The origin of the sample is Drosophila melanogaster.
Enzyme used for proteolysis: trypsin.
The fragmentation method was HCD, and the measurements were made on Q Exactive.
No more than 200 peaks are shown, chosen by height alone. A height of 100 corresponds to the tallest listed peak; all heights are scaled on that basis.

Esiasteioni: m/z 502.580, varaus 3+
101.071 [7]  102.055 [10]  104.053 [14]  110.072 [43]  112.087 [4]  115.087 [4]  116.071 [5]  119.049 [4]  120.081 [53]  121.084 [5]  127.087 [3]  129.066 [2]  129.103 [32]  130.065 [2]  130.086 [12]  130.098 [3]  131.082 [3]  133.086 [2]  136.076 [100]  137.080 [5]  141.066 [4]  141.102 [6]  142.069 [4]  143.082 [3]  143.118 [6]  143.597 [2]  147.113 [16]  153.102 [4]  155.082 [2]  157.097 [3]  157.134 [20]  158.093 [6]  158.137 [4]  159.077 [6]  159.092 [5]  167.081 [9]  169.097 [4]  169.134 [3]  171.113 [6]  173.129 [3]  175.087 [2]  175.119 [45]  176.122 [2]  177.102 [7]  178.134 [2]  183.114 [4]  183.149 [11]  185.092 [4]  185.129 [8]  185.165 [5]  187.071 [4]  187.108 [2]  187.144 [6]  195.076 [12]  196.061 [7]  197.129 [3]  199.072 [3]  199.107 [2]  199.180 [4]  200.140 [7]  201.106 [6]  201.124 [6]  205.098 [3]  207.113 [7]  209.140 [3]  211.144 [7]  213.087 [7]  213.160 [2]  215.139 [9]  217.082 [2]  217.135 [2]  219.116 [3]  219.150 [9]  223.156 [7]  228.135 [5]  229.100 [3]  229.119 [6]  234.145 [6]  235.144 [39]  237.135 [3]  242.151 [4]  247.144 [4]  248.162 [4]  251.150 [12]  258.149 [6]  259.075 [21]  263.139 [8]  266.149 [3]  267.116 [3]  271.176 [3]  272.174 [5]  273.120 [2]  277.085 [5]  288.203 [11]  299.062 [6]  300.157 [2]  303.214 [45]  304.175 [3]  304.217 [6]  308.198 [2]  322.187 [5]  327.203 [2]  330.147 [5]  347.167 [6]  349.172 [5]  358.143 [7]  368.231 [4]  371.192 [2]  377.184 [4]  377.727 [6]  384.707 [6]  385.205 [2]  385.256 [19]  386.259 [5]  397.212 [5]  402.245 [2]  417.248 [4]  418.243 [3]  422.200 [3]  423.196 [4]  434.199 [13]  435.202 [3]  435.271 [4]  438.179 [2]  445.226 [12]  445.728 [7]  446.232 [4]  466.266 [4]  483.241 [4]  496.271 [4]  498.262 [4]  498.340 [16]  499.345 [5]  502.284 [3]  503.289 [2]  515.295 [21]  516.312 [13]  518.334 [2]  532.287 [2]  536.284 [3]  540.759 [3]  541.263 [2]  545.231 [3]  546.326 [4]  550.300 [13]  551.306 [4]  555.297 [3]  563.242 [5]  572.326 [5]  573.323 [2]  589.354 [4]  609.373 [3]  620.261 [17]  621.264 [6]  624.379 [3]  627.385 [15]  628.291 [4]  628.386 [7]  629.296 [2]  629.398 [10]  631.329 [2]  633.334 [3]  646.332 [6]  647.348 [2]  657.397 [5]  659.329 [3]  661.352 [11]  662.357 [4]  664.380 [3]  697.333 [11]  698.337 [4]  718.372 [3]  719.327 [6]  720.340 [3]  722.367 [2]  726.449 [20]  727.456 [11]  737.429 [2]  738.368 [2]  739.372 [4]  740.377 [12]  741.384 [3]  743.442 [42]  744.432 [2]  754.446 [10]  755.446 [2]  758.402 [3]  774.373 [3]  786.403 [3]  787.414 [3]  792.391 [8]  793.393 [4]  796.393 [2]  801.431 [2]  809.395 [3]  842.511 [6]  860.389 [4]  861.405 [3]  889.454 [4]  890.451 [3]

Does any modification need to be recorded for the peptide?
Modified: yes (oxidation on M6).

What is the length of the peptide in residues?
It has 12 residues.

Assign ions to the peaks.
- Imm-M, 104.053
- Imm-H, 110.072
- Imm-R-NH3, 112.087
- Imm-Y, 136.076
- Imm-Y iso1, 137.080
- y2-NH3²⁺, 143.597
- y1-NH3, 158.093
- y1, 175.119
- y1 iso1, 176.122
- a2, 223.156
- b2, 251.150
- y4²⁺, 258.149
- ALD internal, 300.157
- y2, 303.214
- b3-H2O, 304.175
- y2 iso1, 304.217
- b3, 322.187
- b6²⁺, 349.172
- y3, 418.243
- b4, 435.271
- y4-NH3, 498.262
- y4, 515.295
- b5-H2O, 532.287
- b5, 550.300
- b5 iso1, 551.306
- y10²⁺, 628.291
- b6-CH4SO, 633.334
- y5, 646.332
- b6, 697.333
- b6 iso1, 698.337
- b7-CH4SO, 796.393
- y6, 809.395
- b7, 860.389

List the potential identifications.
HLALDM(+15.99)YMPDKR
Confidence: very high

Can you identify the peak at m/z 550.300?
That's b5 at m/z 550.300, in other words the first 5 residues (HLALD), charge 1+.